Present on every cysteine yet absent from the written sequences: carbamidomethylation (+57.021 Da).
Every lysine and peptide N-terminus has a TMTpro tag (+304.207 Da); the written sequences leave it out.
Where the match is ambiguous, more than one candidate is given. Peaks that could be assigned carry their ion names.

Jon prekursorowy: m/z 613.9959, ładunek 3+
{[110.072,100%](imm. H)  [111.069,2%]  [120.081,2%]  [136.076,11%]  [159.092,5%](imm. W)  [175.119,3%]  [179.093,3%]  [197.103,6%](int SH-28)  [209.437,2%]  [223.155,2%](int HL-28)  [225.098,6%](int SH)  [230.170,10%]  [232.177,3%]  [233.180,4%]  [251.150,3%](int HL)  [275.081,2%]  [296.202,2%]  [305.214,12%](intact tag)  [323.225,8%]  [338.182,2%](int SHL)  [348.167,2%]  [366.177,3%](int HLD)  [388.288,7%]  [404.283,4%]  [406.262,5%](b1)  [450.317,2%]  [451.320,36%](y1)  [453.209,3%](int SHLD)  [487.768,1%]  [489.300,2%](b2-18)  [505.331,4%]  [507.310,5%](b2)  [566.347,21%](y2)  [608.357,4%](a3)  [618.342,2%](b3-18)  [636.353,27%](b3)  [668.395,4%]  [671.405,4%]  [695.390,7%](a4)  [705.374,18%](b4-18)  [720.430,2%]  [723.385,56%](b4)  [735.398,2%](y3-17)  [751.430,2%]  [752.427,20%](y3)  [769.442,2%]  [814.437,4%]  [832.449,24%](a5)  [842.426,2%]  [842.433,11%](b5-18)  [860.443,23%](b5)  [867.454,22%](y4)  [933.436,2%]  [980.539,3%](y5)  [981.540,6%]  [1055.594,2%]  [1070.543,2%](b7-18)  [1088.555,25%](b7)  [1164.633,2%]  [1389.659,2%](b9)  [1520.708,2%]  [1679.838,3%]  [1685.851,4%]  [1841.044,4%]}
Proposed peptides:
1. TTESHLDWDK | 0.99
Modifications: only the fixed ones
Formula: C69[13C]14H128N16[15N]4O26
Theoretical neutral mass: 1838.9660 Da
Backbone bonds with an ion: 9 of 9
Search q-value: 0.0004
Organism: Python bivittatus

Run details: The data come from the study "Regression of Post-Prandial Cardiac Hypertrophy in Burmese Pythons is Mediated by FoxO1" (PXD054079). The biological source of the sample is Python bivittatus. Experimental condition: material: heart ventricle tissue; mixed: pooled feeding timepoints (TMT multiplex). The protein sample was treated with trypsin for digestion. These spectra were measured on Q Exactive HF-X. Where isotope peaks gave a fragment's charge, it was converted to its singly charged m/z.